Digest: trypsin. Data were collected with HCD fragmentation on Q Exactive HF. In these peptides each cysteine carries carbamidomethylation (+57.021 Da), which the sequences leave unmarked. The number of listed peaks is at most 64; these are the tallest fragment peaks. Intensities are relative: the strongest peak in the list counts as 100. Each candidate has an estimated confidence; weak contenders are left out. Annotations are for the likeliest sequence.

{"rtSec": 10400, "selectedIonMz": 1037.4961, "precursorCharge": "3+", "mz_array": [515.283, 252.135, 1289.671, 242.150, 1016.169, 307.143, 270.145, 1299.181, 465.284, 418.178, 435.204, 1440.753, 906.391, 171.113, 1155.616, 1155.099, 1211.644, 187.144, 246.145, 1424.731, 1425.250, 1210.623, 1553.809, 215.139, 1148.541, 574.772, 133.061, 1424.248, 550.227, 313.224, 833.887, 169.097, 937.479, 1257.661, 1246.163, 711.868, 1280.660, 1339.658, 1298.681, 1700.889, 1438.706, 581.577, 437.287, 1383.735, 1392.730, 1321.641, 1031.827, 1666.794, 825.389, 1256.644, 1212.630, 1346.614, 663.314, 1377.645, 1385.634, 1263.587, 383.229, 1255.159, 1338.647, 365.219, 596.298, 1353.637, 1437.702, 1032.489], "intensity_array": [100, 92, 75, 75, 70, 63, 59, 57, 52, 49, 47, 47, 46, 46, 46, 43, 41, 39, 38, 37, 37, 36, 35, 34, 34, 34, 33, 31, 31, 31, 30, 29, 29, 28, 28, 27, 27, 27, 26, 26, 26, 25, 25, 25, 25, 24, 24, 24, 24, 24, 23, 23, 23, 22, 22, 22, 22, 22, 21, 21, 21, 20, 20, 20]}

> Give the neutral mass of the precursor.
A neutral mass of 3109.466 Da follows from (m/z − 1.00728) × 3.

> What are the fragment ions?
307.143 = y2, 435.204 = y3, 550.227 = y4, 663.314 = y5, 906.391 = y7, 1148.541 = y9, 574.772 = y9^2, 1385.634 = y22^2, 171.113 = b2, 242.150 = b3, 1440.753 = b13, 1553.809 = b14, 1700.889 = b15, 1338.647 = b23^2, 418.178 = y3-17, 1353.637 = y22-64^2, 711.868 = b13-18^2, 1016.169 = prec-64^3, 1031.827 = prec-17^3

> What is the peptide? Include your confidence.
IGAVEEELNRVTELFM[Oxidation]DNKNELDQCK, 99%